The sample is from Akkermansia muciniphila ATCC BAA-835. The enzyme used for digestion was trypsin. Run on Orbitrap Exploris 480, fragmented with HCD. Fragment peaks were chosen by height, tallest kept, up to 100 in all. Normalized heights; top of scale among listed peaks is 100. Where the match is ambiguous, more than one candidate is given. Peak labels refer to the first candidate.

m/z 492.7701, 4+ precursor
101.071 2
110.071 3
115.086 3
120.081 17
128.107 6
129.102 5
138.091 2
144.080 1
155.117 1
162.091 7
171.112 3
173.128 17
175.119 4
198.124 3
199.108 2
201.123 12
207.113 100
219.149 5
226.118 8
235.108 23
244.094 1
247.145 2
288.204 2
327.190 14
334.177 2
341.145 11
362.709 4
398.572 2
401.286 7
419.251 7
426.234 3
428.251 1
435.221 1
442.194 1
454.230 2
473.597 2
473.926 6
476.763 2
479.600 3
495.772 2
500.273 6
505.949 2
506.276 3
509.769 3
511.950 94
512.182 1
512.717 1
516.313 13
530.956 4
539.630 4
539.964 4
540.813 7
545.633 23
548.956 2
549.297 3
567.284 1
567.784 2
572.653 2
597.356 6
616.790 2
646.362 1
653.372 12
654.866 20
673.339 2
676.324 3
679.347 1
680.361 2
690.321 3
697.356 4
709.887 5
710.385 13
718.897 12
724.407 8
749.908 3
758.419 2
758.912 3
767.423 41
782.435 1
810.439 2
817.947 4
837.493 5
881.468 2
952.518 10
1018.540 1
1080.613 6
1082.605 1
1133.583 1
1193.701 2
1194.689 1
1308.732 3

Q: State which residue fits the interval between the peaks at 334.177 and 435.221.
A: The observed gap, 101.044, agrees with the residue mass of threonine (T), 101.048.

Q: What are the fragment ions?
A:
  175.119 y(1) +R
  288.204 y(2) +L
  401.286 y(3) +I
  516.313 y(4) +D
  653.372 y(5) +H
  327.190 y(5)²⁺
  724.407 y(6) +A
  362.709 y(6)²⁺
  837.493 y(7) +L
  419.251 y(7)²⁺
  952.518 y(8) +D
  476.763 y(8)²⁺
  1080.613 y(9) +K
  540.813 y(9)²⁺
  1193.701 y(10) +I
  597.356 y(10)²⁺
  398.572 y(10)³⁺
  1308.732 y(11) +D
  654.866 y(11)²⁺
  718.897 y(12)²⁺ +Q
  479.600 y(12)³⁺
  767.423 y(13)²⁺ +P
  511.950 y(13)³⁺
  817.947 y(14)²⁺ +T
  545.633 y(14)³⁺
  235.108 b(2) +SF
  334.177 b(3) +V
  435.221 b(4) +T
  709.887 y(12)-H2O²⁺
  710.385 y(12)-NH3²⁺
  758.419 y(13)-H2O²⁺
  758.912 y(13)-NH3²⁺
  207.113 a(2)
  171.112 TP-CO internal
  173.128 VT-CO internal
  198.124 PQ-CO internal
  199.108 TP internal
  201.123 VT internal
  219.149 FV-CO internal
  226.118 PQ internal
  244.094 QD internal
  247.145 FV internal
  341.145 PQD internal
  426.234 VTPQ internal
  428.251 KDLA internal
  442.194 TPQD internal
  454.230 PQDI internal
  697.356 PQDIKD internal
  101.071 imm Q
  110.071 imm H
  120.081 imm F

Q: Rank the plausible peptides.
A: SFVTPQDIKDLAHDILR, probability 99%